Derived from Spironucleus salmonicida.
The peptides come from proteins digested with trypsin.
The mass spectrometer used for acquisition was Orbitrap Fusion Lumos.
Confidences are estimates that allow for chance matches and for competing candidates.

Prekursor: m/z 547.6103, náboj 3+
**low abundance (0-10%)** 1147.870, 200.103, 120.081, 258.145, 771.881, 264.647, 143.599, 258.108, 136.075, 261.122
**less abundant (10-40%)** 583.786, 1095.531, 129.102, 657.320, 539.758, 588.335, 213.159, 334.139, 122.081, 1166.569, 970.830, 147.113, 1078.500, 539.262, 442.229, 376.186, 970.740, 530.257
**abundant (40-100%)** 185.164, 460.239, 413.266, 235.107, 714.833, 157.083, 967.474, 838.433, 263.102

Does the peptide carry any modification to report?
No reportable modification.

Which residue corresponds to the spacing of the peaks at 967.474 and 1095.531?
Observed 128.057, residue mass 128.059, matched to glutamine (Q).

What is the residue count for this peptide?
Peptide length = 14 residues.

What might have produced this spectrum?
VIDFAQESYKPSEK - 0.99

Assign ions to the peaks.
* 120.081 = imm F
* 129.102 = y1-H2O
* 136.075 = imm Y
* 147.113 = y1
* 185.164 = a2
* 200.103 = internal AQ
* 213.159 = b2
* 235.107 = internal DF-CO
* 258.108 = internal QE
* 258.145 = y2-H2O
* 263.102 = internal DF
* 334.139 = internal DFA
* 376.186 = internal IDF
* 442.229 = y4-H2O
* 460.239 = y4
* 539.262 = y9-H2O²⁺
* 539.758 = y9-NH3²⁺
* 583.786 = y10²⁺
* 588.335 = y5
* 657.320 = y11²⁺
* 714.833 = y12²⁺
* 838.433 = y7
* 967.474 = y8
* 1078.500 = y9-NH3
* 1095.531 = y9
* 1166.569 = y10

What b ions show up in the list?
b2.